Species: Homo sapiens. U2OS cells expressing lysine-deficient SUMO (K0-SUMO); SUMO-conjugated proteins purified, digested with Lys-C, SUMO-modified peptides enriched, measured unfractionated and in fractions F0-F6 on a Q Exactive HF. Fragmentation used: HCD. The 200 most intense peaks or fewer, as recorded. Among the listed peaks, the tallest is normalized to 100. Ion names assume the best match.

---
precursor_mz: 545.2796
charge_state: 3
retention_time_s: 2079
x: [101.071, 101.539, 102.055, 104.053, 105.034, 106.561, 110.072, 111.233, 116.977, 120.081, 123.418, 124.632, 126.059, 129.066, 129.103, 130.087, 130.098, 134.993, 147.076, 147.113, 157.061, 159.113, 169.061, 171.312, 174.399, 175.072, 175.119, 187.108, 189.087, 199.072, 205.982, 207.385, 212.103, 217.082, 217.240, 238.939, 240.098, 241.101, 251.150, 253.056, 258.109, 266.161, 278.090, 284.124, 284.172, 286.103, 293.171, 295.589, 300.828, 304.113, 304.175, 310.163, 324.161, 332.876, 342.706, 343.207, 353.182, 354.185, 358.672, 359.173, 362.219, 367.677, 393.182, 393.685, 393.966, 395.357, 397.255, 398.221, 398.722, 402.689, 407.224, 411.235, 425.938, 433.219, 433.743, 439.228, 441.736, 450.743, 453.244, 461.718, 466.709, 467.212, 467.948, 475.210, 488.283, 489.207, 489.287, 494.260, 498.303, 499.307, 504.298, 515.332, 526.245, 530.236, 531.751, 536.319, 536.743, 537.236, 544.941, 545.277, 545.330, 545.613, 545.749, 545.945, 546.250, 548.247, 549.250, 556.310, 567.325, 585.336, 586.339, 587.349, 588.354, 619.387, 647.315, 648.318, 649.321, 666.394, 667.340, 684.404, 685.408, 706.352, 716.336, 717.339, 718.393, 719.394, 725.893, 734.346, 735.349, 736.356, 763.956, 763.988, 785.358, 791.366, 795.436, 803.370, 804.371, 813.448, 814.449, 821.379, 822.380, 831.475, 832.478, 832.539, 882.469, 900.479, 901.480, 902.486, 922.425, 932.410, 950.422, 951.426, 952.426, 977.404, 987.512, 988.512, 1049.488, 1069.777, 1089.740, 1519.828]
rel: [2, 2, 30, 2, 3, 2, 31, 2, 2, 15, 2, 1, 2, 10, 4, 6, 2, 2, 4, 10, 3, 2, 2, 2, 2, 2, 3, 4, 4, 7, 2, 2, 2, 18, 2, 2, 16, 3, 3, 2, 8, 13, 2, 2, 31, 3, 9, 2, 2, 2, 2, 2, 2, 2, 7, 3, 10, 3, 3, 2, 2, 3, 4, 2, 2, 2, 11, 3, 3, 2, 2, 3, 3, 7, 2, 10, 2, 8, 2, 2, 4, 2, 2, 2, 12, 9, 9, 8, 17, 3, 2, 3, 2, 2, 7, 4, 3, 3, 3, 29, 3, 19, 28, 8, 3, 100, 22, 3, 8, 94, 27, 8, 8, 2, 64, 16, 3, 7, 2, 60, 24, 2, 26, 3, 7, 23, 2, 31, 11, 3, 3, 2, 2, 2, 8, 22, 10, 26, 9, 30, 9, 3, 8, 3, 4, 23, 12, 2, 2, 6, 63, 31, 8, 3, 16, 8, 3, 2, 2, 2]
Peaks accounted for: [(147.113, "y1 +K"), (284.172, "y2 +H"), (397.255, "y3 +L"), (498.303, "y4 +T"), (585.336, "y5 +S"), (293.171, "y5++"), (684.404, "y6 +V"), (342.706, "y6++"), (813.448, "y7 +E"), (407.224, "y7++"), (900.479, "y8 +S"), (450.743, "y8++"), (987.512, "y9 +S"), (494.260, "y9++"), (304.175, "b2 +RF"), (433.219, "b3 +E"), (548.247, "b4 +D"), (647.315, "b5 +V"), (324.161, "b5++"), (734.346, "b6 +S"), (367.677, "b6++"), (821.379, "b7 +S"), (950.422, "b8 +E"), (1049.488, "b9 +V"), (129.103, "y1-H2O"), (130.087, "y1-NH3"), (266.161, "y2-H2O"), (567.325, "y5-H2O"), (666.394, "y6-H2O"), (795.436, "y7-H2O"), (398.221, "y7-H2O++"), (882.469, "y8-H2O"), (441.736, "y8-H2O++"), (530.236, "b4-H2O"), (716.336, "b6-H2O"), (358.672, "b6-H2O++"), (803.370, "b7-H2O"), (932.410, "b8-H2O"), (466.709, "b8-H2O++"), (706.352, "a6"), (922.425, "a8"), (545.277, "precursor+++"), (147.076, "SS-CO internal"), (157.061, "SS-H2O internal"), (159.113, "VS-CO internal"), (175.072, "SS internal"), (187.108, "VS internal"), (189.087, "ST internal"), (199.072, "SE-H2O internal"), (217.082, "SE internal"), (251.150, "LH internal"), (286.103, "SSE-H2O internal"), (304.113, "SSE internal"), (439.228, "STLH internal"), (102.055, "imm. E"), (110.072, "imm. H"), (120.081, "imm. F"), (343.207, "y6++ M+1"), (359.173, "b6-H2O++ M+1"), (467.212, "b8-H2O++ M+1"), (499.307, "y4 M+1"), (545.613, "precursor+++ M+1"), (545.945, "precursor+++ M+2"), (549.250, "b4 M+1"), (586.339, "y5 M+1"), (648.318, "b5 M+1"), (649.321, "b5 M+2"), (685.408, "y6 M+1"), (717.339, "b6-H2O M+1"), (735.349, "b6 M+1"), (736.356, "b6 M+2"), (804.371, "b7-H2O M+1"), (814.449, "y7 M+1"), (822.380, "b7 M+1"), (901.480, "y8 M+1"), (902.486, "y8 M+2"), (951.426, "b8 M+1"), (952.426, "b8 M+2"), (988.512, "y9 M+1")]
Peptide call: RFEDVSSEVSTLHK 99%
Formula: C70H112N20O25
Calculated mass: 1632.8107 Da
Matched intensity: 79%
Backbone bonds with an ion: 12 of 13
Protein: Teashirt homolog 2 (TSHZ2, Q9NRE2)
Position in protein: 827-840
Residues the ladder does not order: R1-F2